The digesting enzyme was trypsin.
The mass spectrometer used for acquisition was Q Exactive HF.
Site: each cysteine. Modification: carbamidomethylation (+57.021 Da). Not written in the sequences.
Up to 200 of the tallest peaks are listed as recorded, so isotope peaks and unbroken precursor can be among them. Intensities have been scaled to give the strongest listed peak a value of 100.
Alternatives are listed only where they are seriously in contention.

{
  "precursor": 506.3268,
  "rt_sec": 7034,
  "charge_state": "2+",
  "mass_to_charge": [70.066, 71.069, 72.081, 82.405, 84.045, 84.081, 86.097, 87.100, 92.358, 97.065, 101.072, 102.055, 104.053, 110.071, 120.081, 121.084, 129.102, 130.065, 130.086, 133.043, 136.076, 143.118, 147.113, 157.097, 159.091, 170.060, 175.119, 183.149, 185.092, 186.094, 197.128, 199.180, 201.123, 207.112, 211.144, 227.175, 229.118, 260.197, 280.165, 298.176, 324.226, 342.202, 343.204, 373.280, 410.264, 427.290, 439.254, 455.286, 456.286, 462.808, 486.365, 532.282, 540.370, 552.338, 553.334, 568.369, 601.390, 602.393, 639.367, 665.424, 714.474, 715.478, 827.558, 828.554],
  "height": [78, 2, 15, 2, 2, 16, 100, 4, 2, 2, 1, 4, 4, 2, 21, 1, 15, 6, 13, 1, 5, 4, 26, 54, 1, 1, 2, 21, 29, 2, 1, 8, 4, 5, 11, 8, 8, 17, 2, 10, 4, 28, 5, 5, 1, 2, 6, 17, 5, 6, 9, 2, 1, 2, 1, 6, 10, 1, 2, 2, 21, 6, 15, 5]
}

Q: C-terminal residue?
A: Lysine [K].

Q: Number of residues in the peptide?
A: Residues: 9.

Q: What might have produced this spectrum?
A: SPLLDLLIK
Assignment confidence: confident
Competing matches: none in contention

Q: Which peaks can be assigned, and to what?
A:
86.097 imm(L/I)
70.066 imm(P)
157.097 a2
185.092 b2
342.202 internal-LLD
147.113 y1
183.149 internal-PL-CO
714.474 y6
260.197 y2
455.286 internal-LLDL
84.081 imm(K-NH3)
129.102 y1-H2O
827.558 y7
130.086 y1-NH3
211.144 internal-PL
601.390 y5
298.176 b3
486.365 y4
199.180 internal-LL-CO
227.175 internal-LL
229.118 internal-LD
462.808 y8++
439.254 internal-PLLD
715.478 y6 M+1
828.554 y7 M+1
373.280 y3
343.204 internal-LLD M+1
456.286 internal-LLDL M+1
201.123 internal-LD-CO
87.100 imm(L/I) M+1
324.226 internal-PLL
665.424 internal-PLLDLL
552.338 internal-PLLDL
280.165 b3-H2O
186.094 b2 M+1
71.069 imm(P) M+1
639.367 b6
602.393 y5 M+1

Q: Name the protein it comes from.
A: Uncharacterized protein (LOC100798079, I1L4J2), residues 561 to 569; the same sequence is also encoded elsewhere (other genes: 1).

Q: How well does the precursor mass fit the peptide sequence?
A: Error +1.4 ppm vs. calculated m/z 506.3261.

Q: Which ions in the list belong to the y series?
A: y1, y2, y3, y4, y5, y6, y7 and y8.

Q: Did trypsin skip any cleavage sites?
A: No.